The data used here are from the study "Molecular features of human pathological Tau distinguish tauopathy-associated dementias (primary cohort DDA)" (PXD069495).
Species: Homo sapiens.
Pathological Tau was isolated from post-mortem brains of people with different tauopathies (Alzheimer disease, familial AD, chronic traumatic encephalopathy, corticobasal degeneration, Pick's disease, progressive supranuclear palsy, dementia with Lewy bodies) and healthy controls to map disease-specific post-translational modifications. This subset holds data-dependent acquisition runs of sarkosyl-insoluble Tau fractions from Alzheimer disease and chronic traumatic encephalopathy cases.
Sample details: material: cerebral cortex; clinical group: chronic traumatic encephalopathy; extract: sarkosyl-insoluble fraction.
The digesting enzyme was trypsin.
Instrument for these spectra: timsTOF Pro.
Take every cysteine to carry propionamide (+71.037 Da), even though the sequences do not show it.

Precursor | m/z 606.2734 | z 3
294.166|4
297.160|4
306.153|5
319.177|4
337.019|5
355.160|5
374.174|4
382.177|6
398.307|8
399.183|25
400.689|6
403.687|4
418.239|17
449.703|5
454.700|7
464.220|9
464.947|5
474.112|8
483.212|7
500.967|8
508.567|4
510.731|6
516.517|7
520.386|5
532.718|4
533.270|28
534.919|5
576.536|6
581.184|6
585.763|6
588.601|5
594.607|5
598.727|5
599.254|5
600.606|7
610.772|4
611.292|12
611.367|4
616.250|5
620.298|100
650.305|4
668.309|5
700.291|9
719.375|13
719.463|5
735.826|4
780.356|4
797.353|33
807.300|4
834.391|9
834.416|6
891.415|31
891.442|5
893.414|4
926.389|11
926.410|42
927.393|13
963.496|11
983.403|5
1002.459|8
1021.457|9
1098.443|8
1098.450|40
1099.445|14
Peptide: RHSTEGEEGDVSDVGSR
ID confidence: very strong, 99%
Formula: C70H113N25O32; Precursor mass error: +0.0 ppm; Backbone bonds with an ion: 11 of 16; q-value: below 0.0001; Source protein: F-box only protein 41 (FBXO41, Q8TF61); Residues: 476-492; Organism: Homo sapiens; Order taken from the database: R1-H2, S3-E5, G15-R17
Fragment ions: b2 at 294.166, b5 2+ at 306.153, y3 at 319.177, b7 2+ at 399.183, y4 at 418.239, b8-H2O 2+ at 454.700, b9-H2O 2+ at 483.212, y10 2+ at 510.731, y5 at 533.270, b11 2+ at 599.254, parent-NH3 3+ at 600.606, b5 at 611.292, y6 at 620.298, b6-H2O at 650.305, b6 at 668.309, b13 2+ at 700.291, y7 at 719.375, b7 at 797.353, y8 at 834.391, y9 at 891.415, b8 at 926.389, b9 at 983.403, y10-H2O at 1002.459, b10 at 1098.443